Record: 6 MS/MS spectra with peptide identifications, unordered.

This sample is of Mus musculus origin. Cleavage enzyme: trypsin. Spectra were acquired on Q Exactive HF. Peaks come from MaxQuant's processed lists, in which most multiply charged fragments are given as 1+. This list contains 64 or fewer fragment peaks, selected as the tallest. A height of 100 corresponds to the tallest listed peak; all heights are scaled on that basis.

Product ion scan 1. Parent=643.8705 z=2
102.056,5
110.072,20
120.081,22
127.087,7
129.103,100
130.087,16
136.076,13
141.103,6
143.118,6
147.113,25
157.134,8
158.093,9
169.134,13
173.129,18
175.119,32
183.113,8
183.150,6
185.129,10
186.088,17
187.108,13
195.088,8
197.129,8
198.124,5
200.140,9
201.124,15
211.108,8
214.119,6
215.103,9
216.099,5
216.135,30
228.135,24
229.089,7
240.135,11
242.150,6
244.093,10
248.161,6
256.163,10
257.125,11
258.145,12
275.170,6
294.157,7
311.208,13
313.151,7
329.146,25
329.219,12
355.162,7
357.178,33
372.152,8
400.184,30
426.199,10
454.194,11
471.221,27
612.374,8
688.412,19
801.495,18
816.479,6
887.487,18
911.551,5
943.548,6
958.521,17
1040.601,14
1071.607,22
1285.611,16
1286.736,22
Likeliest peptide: SKLAGLEEALQK
Est. probability: 90%
Fragment ions: 102.056 -> imm. E | 129.103 -> y1-H2O | 130.087 -> y1-NH3 | 147.113 -> y1 | 198.124 -> b2-H2O | 216.135 -> b2 | 258.145 -> y2-NH3 | 275.170 -> y2 | 311.208 -> b3-H2O | 329.219 -> b3 | 887.487 -> y8 | 958.521 -> y9 | 1071.607 -> y10 | 1286.736 -> prec

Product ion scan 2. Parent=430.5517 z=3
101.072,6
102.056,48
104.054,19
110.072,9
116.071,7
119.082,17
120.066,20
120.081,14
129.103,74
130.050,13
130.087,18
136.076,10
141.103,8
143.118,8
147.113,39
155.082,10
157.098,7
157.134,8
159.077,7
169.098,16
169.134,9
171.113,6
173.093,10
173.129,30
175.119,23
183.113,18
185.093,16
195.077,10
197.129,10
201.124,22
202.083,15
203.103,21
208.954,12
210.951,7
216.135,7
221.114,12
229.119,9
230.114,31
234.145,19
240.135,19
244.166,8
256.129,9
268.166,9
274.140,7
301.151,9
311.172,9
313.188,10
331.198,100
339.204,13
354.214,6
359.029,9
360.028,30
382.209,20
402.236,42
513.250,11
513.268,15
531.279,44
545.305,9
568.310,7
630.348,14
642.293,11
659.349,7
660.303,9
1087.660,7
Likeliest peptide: EKAAMEVEAPSK
Est. probability: 99%
Fragment ions: 102.056 -> a1 | 104.054 -> imm. M | 129.103 -> y1-H2O | 130.087 -> y1-NH3 | 141.103 -> int AP-CO | 147.113 -> y1 | 157.098 -> y3-H2O 2+ | 169.098 -> int AP | 185.093 -> int PS | 201.124 -> int EV-CO | 216.135 -> y2-H2O | 229.119 -> int EV | 234.145 -> y2 | 240.135 -> b2-H2O | 256.129 -> int APS | 311.172 -> b3-H2O | 313.188 -> y3-H2O | 331.198 -> y3 | 382.209 -> b4-H2O | 402.236 -> y4 | 513.250 -> b5-H2O | 513.268 -> y5-H2O | 531.279 -> y5 | 630.348 -> y6 | 642.293 -> b6-H2O | 660.303 -> b6

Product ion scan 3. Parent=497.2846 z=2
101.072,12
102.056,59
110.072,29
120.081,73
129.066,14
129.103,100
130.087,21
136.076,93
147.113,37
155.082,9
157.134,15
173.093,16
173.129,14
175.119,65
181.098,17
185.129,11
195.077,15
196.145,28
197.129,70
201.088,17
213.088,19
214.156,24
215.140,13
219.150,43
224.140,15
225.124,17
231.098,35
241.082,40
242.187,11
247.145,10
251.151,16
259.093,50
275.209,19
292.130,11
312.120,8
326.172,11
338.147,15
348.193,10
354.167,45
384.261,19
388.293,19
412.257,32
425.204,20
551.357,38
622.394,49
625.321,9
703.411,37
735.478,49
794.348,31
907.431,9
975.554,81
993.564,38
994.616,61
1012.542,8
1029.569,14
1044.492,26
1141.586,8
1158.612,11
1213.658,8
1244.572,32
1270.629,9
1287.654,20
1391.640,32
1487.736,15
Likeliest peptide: EELAYLKK
Est. probability: 99%
Fragment ions: 102.056 -> a1 | 129.103 -> y1-H2O | 130.087 -> y1-NH3 | 136.076 -> imm. Y | 147.113 -> y1 | 231.098 -> a2 | 241.082 -> b2-H2O | 259.093 -> b2 | 275.209 -> y2 | 348.193 -> int LAY | 354.167 -> b3-H2O | 388.293 -> y3 | 425.204 -> b4-H2O | 551.357 -> y4 | 622.394 -> y5 | 735.478 -> y6 | 993.564 -> prec

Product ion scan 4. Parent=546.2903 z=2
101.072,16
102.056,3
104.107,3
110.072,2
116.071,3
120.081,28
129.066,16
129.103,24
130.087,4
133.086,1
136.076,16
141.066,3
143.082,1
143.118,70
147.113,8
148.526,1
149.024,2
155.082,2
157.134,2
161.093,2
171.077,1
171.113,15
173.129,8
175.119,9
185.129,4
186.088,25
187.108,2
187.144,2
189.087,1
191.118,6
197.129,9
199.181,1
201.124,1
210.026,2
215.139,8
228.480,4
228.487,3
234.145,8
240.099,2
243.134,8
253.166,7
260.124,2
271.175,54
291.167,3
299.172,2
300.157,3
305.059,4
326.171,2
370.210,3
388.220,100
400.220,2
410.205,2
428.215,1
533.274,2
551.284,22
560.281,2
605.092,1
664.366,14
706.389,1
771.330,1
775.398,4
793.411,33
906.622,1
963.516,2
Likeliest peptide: GAGIEIYPGSK
Est. probability: 99%
Fragment ions: 101.072 -> a2 | 102.056 -> imm. E | 129.066 -> b2 | 129.103 -> y1-H2O | 130.087 -> y1-NH3 | 136.076 -> imm. Y | 143.118 -> int GI-CO | 147.113 -> y1 | 155.082 -> int PG | 171.113 -> int GI | 186.088 -> b3 | 215.139 -> int IE-CO | 234.145 -> y2 | 243.134 -> int IE | 271.175 -> a4 | 291.167 -> y3 | 299.172 -> b4 | 300.157 -> int GIE | 370.210 -> y4-H2O | 388.220 -> y4 | 400.220 -> a5 | 410.205 -> b5-H2O | 428.215 -> b5 | 533.274 -> y5-H2O | 551.284 -> y5 | 664.366 -> y6 | 775.398 -> y7-H2O | 793.411 -> y7 | 963.516 -> y9

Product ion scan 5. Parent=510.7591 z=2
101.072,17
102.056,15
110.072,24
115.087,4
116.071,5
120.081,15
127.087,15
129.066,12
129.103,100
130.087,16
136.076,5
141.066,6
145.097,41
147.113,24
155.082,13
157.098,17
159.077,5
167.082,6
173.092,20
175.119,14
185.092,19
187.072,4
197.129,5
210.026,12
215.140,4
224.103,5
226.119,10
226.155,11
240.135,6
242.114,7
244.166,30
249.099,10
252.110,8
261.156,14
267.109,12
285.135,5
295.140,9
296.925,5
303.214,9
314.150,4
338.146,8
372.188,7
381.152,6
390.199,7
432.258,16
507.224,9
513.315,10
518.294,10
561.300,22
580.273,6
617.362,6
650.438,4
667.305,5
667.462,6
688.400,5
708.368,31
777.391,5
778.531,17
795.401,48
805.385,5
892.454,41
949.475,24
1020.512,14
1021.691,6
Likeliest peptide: AGPSFEERK
Est. probability: 99%
Fragment ions: 101.072 -> a2 | 102.056 -> imm. E | 120.081 -> imm. F | 129.066 -> b2 | 129.103 -> y1-H2O | 130.087 -> y1-NH3 | 147.113 -> y1 | 224.103 -> int GPS-H2O | 226.119 -> b3 | 242.114 -> int GPS | 295.140 -> b4-H2O | 303.214 -> y2 | 432.258 -> y3 | 561.300 -> y4 | 708.368 -> y5 | 777.391 -> y6-H2O | 795.401 -> y6 | 892.454 -> y7 | 949.475 -> y8 | 1020.512 -> prec

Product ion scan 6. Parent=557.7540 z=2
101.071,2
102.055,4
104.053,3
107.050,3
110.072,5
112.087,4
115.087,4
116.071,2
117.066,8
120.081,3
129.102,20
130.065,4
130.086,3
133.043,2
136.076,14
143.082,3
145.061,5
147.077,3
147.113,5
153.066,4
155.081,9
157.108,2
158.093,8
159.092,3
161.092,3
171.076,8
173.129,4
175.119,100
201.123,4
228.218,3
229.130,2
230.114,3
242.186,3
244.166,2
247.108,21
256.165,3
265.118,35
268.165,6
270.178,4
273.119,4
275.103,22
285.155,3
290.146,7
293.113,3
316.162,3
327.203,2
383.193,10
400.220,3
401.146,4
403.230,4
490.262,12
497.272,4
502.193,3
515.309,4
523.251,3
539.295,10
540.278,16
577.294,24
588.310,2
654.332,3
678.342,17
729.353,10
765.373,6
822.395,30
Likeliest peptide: EYGSTSSIDR
Est. probability: 99%
Fragment ions: 102.055 -> a1 | 112.087 -> imm. R-NH3 | 117.066 -> int GS-CO | 136.076 -> imm. Y | 145.061 -> int GS | 157.108 -> y1-H2O | 158.093 -> y1-NH3 | 173.129 -> int SI-CO | 175.119 -> y1 | 201.123 -> int SI | 265.118 -> a2 | 273.119 -> y2-NH3 | 275.103 -> b2-H2O | 290.146 -> y2 | 293.113 -> b2 | 383.193 -> y7 2+ | 403.230 -> y3 | 490.262 -> y4 | 577.294 -> y5 | 678.342 -> y6 | 765.373 -> y7 | 822.395 -> y8